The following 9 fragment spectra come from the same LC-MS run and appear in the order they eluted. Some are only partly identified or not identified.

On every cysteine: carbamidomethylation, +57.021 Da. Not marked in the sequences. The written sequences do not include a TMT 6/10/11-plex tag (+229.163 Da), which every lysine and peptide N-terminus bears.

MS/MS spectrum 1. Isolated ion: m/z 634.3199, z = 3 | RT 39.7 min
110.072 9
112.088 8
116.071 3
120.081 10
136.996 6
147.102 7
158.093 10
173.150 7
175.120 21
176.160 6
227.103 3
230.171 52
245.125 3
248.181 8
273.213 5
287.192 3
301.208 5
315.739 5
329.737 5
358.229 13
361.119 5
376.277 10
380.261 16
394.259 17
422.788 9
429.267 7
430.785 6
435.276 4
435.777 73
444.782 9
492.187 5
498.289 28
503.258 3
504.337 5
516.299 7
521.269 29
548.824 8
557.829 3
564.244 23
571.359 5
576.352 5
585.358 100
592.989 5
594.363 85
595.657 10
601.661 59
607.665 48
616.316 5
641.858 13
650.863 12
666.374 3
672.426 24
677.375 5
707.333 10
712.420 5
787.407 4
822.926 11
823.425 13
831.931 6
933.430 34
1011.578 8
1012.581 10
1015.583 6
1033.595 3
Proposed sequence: AKET[+79.9663]PEADATSSR - high
Ion assignments:
- R-NH3 immonium, 112.09
- y1-NH3, 158.09
- y1, 175.12
- tag ion, 230.17
- y2-NH3, 245.13
- a1, 273.21
- b1, 301.21
- b2++, 329.74
- b3++, 394.26
- b4-H3PO4++, 435.78
- y5-H2O, 503.26
- y5, 521.27
- b6-H3PO4++, 548.82
- p-H3PO4+++, 601.66
- b8-H3PO4++, 641.86
- b9-H3PO4++, 677.38
- y7, 707.33
- y9, 933.43

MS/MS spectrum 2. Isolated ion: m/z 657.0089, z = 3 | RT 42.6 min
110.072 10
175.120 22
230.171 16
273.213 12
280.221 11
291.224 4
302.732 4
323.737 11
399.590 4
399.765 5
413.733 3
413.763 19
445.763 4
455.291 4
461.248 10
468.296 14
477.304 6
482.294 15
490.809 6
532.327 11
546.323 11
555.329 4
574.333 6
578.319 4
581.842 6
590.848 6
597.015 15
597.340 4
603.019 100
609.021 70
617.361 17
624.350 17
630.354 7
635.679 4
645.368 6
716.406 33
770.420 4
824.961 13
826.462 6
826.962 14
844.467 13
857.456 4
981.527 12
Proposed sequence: KSM[+15.9949]S[+79.9663]HQAAIASQR - low / KS[+79.9663]M[+15.9949]SHQAAIASQR - low
Positional isomers that this scan does not fully resolve.
Ion assignments (best match):
- H immonium, 110.07
- y1, 175.12
- tag ion, 230.17
- y8-H2O++, 413.73
- b4-H3PO4++, 445.76
- y4, 461.25
- y5, 574.33
- b6-H3PO4++, 578.32
- p-H3PO4+++, 624.35
- p-CH4SO+++, 635.68
- y6, 645.37
- y7, 716.41
- y8-H2O, 826.46
- y8, 844.47
- y9, 981.53

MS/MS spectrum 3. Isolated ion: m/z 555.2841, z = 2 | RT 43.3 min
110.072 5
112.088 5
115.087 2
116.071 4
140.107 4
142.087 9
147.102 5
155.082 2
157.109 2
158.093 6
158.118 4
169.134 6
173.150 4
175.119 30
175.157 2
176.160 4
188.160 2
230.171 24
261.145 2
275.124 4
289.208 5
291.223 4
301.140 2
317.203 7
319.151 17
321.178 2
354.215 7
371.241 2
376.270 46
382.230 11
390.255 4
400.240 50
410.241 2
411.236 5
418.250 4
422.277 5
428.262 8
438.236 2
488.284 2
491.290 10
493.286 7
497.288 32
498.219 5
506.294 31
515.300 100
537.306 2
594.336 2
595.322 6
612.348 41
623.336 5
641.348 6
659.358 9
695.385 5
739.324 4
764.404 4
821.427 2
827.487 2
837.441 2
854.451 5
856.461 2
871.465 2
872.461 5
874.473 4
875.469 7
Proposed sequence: ST[+79.9663]PSGPVR - high
Ion assignments:
- R-NH3 immonium, 112.09
- int. GP, 155.08
- y1-H2O, 157.11
- y1-NH3, 158.09
- y1, 175.12
- tag ion, 230.17
- a1, 289.21
- b1, 317.20
- y3-NH3, 354.22
- y3, 371.24
- b2-H3PO4, 400.24
- y4-NH3, 411.24
- y4, 428.26
- int. PSGPV, 438.24
- b2, 498.22
- p-H3PO4++, 506.29
- y5, 515.30
- y6-H2O, 594.34
- y6-NH3, 595.32
- y6, 612.35
- b5-H3PO4, 641.35
- y7-H3PO4, 695.39
- b5, 739.32

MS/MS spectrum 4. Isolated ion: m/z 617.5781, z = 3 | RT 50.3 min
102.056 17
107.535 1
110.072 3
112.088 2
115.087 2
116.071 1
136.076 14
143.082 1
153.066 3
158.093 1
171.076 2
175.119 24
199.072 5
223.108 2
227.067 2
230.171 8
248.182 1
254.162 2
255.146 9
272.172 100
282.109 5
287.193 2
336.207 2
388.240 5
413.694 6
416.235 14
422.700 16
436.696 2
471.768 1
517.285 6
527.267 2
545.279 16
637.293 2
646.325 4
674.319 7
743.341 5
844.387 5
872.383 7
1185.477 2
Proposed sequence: GEEES[+79.9663]EEDSYDPR - high
Ion assignments:
- E immonium, 102.06
- R-NH3 immonium, 112.09
- Y immonium, 136.08
- y1-NH3, 158.09
- y1, 175.12
- tag ion, 230.17
- y2-H2O, 254.16
- y2-NH3, 255.15
- y2, 272.17
- b1, 287.19
- a2, 388.24
- b2, 416.24
- a3, 517.29
- b3-H2O, 527.27
- b3, 545.28
- y5, 637.29
- a4, 646.33
- b4, 674.32
- b5-H3PO4, 743.34
- b6-H3PO4, 872.38

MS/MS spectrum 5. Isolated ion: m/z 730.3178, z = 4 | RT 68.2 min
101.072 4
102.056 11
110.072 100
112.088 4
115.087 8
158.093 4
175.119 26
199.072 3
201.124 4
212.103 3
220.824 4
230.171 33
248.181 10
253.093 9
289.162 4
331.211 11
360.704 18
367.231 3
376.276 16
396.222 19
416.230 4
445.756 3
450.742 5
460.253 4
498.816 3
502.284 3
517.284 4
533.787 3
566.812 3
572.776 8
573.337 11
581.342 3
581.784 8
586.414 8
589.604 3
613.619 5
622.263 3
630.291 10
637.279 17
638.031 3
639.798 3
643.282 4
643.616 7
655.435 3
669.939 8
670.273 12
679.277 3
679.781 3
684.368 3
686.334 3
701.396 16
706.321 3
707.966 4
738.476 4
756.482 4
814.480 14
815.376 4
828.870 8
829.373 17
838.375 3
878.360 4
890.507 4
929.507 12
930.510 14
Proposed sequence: TGESARS[+79.9663]EDDAAS[+79.9663]GEHDIQIEGVR - fairly high / TGES[+79.9663]ARSEDDAAS[+79.9663]GEHDIQIEGVR - very low
Positional isomers that this scan does not fully resolve.
Ion assignments (best match):
- Q immonium, 101.07
- E immonium, 102.06
- H immonium, 110.07
- R-NH3 immonium, 112.09
- y1-NH3, 158.09
- y1, 175.12
- tag ion, 230.17
- int. HD, 253.09
- y3, 331.21
- b6++, 416.23
- b7-H3PO4++, 450.74
- y4, 460.25
- b3, 517.28
- y9++, 533.79
- b9-H3PO4++, 572.78
- y5, 573.34
- b10-H3PO4++, 630.29
- b10-H2O++, 670.27
- b10++, 679.28
- b10++ iso1, 679.78
- y6-NH3, 684.37
- y6, 701.40
- y7, 814.48
- y8, 929.51

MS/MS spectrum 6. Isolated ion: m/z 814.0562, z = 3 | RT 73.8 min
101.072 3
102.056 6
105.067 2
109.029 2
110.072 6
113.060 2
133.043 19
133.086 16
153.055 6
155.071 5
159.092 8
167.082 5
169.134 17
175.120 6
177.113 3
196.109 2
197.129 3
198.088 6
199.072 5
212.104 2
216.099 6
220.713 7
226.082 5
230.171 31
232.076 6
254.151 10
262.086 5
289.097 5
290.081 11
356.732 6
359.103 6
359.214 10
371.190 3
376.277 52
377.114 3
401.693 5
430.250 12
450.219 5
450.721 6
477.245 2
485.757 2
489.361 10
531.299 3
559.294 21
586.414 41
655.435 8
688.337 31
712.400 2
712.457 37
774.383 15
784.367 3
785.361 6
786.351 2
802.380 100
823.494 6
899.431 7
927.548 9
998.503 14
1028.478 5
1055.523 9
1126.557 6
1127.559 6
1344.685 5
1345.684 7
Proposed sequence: EAEENPVGACESQGS[+79.9663]PLK - high
Ion assignments:
- Q immonium, 101.07
- E immonium, 102.06
- C(cam) immonium, 133.04
- int. PV-CO, 169.13
- int. PV, 197.13
- int. SQ-H2O, 198.09
- int. NP, 212.10
- int. SQ, 216.10
- tag ion, 230.17
- int. AC, 232.08
- int. PVG, 254.15
- int. CE-CO, 262.09
- int. GAC, 289.10
- int. CE, 290.08
- y5-H3PO4++, 356.73
- int. CES-H2O, 359.10
- b1, 359.21
- y1, 376.28
- int. CES, 377.11
- b2, 430.25
- y2, 489.36
- a3, 531.30
- b3, 559.29
- y3, 586.41
- y4-H3PO4, 655.44
- b4, 688.34
- y5-H3PO4, 712.46
- a5, 774.38
- b5-H2O, 784.37
- b5-NH3, 785.36
- b5, 802.38
- b6, 899.43
- y7-H3PO4, 927.55
- b7, 998.50
- b8, 1055.52
- b9, 1126.56
- b9 iso1, 1127.56
- y11-H3PO4, 1344.69
- y11-H3PO4 iso1, 1345.68

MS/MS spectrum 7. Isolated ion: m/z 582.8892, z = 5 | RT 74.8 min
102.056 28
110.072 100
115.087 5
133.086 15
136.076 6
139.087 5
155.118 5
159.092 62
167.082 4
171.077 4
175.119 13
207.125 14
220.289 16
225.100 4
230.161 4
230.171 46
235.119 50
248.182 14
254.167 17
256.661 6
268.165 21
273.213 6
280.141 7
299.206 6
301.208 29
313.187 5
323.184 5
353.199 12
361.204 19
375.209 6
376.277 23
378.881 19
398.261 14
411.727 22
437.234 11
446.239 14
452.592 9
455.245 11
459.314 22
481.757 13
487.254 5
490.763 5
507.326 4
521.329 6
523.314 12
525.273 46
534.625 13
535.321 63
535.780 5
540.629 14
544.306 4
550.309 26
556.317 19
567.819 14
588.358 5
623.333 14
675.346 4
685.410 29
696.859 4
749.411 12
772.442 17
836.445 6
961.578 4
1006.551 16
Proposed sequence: APHWTSAS[+79.9663]LTEAAAHPHSPEM[+15.9949]K - low / APHWTS[+79.9663]ASLTEAAAHPHSPEM[+15.9949]K - low
Positional isomers that this scan does not fully resolve.
Ion assignments (best match):
- E immonium, 102.06
- H immonium, 110.07
- W immonium, 159.09
- int. PH-CO, 207.13
- int. HS, 225.10
- tag ion, 230.17
- int. PH, 235.12
- b3++, 268.17
- a1, 273.21
- int. AAH, 280.14
- b1, 301.21
- b4++, 361.20
- y4++, 375.21
- y1, 376.28
- b2, 398.26
- b5++, 411.73
- b6-H2O++, 446.24
- b6++, 455.25
- y2-CH4SO, 459.31
- b7-H2O++, 481.76
- y6++, 487.25
- b7++, 490.76
- a3, 507.33
- y2, 523.31
- b8-H3PO4++, 525.27
- b3, 535.32
- y7++, 535.78
- y3-CH4SO, 588.36
- y10++, 675.35
- y4-CH4SO, 685.41
- b11-H3PO4++, 696.86
- y4, 749.41
- y5-CH4SO, 772.44
- y5, 836.45
- y7-CH4SO, 1006.55

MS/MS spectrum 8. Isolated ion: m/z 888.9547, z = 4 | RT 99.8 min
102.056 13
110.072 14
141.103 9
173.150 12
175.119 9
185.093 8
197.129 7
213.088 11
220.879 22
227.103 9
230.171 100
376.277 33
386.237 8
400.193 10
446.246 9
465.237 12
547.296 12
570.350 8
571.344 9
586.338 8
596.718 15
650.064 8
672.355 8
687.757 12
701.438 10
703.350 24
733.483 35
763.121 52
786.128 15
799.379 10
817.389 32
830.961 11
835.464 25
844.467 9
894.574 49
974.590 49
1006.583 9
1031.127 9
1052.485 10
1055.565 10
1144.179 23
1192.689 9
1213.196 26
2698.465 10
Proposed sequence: SETS[+79.9663]SNPSS[+79.9663]PEICPNKEKPFIK - low / SETSS[+79.9663]NPSS[+79.9663]PEICPNKEKPFIK - very low / SETS[+79.9663]SNPS[+79.9663]SPEICPNKEKPFIK - very low / SETSS[+79.9663]NPS[+79.9663]SPEICPNKEKPFIK - very low
Positional isomers that this scan does not fully resolve.
Ion assignments (best match):
- E immonium, 102.06
- int. PS, 185.09
- int. PE, 227.10
- tag ion, 230.17
- y1, 376.28
- b2, 446.25
- b3, 547.30
- y9+++, 596.72
- y10+++, 650.06
- y11+++, 687.76
- b5-H3PO4, 703.35
- y4, 733.48
- y13+++, 763.12
- b6-H3PO4, 817.39
- y9++, 894.57
- y10++, 974.59
- y11++, 1031.13
- y13++, 1144.18

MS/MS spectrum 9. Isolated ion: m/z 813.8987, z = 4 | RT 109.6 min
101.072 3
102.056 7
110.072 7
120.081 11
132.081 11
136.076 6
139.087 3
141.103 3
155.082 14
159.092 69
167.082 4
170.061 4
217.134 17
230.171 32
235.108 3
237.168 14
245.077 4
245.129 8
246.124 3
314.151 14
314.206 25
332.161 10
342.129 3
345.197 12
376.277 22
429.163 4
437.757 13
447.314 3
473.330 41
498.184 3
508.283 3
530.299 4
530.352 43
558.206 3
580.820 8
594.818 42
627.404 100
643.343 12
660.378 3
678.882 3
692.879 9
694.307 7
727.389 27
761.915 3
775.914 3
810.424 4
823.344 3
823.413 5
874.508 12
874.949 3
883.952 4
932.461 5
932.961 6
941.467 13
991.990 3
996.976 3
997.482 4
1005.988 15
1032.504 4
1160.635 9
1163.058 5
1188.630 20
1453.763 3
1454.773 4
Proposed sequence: DGKDQGEPVS[+79.9663]PSEDEPFSWPGPK - high
Ion assignments:
- Q immonium, 101.07
- E immonium, 102.06
- F immonium, 120.08
- int. PG, 155.08
- W immonium, 159.09
- int. PF-CO, 217.13
- tag ion, 230.17
- int. FS, 235.11
- y2++, 237.17
- int. ED, 245.08
- int. PF, 245.13
- int. PFS-H2O, 314.15
- y4++, 314.21
- int. PFS, 332.16
- int. DEP, 342.13
- b1, 345.20
- y1, 376.28
- int. PSED, 429.16
- b4++, 437.76
- y2, 473.33
- b6++, 530.30
- y3, 530.35
- int. PSEDE, 558.21
- b7++, 594.82
- y4, 627.40
- b8++, 643.34
- b9++, 692.88
- b10-H3PO4++, 727.39
- b11-H3PO4++, 775.91
- b4, 874.51
- b13-H3PO4++, 883.95
- b14-H3PO4++, 941.47
- b15-H3PO4++, 1005.99
- a7, 1160.64
- b7, 1188.63
- b10-H3PO4, 1453.76
- b10-H3PO4 iso1, 1454.77

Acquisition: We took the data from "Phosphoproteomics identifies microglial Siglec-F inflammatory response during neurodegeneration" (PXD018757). Species sampled: Mus musculus. Sample conditions: method: TMT labelled, phosphopeptide enrichment, LC-MS/MS. Proteins were proteolysed with trypsin. Precursor fragmentation: HCD.